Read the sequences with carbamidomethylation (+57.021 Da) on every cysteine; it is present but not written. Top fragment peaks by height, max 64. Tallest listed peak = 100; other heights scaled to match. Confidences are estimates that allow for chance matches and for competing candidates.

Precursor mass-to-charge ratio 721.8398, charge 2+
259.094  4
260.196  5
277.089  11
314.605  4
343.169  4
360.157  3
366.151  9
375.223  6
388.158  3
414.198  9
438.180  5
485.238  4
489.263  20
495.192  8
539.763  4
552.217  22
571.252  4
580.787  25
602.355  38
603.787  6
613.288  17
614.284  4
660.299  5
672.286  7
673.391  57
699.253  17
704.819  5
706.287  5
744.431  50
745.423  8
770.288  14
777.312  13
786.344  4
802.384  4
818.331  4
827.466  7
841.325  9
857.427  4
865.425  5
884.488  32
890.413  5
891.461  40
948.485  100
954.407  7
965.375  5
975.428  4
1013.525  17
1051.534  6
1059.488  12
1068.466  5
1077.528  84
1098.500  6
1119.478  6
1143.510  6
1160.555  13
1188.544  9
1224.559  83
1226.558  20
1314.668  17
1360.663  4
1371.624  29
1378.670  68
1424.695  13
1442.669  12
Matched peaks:
260.196 y2
366.151 b3
375.223 y3
414.198 internal ALND
489.263 y4
495.192 b4
552.217 b5
602.355 y5
603.787 y11-H2O++
673.391 y6
699.253 b6
706.287 b7-CH4SO
744.431 y7
770.288 b7
827.466 y8-CH4SO
841.325 b8
884.488 y9-CH4SO
890.413 b9-CH4SO
891.461 y8
948.485 y9
954.407 b9
1013.525 y10-CH4SO
1068.466 b10
1077.528 y10
1119.478 b11-CH4SO
1224.559 y11
1371.624 y12
1442.669 precursor
Interpretation: AFM(ox)EGM(ox)AALNDIK
Estimated confidence: very high
Molecular formula: C61H99N15O21S2
Explained intensity: 68%
Backbone bonds with an ion: 11 of 12
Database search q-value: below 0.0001
Measured neutral mass: 1441.665 Da
Stretches of unproven order: I12-K13

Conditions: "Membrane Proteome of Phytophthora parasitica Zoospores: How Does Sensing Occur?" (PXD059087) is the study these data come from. Derived from Phytophthora nicotianae. Enzyme: trypsin. The mass spectrometer used for acquisition was timsTOF Pro.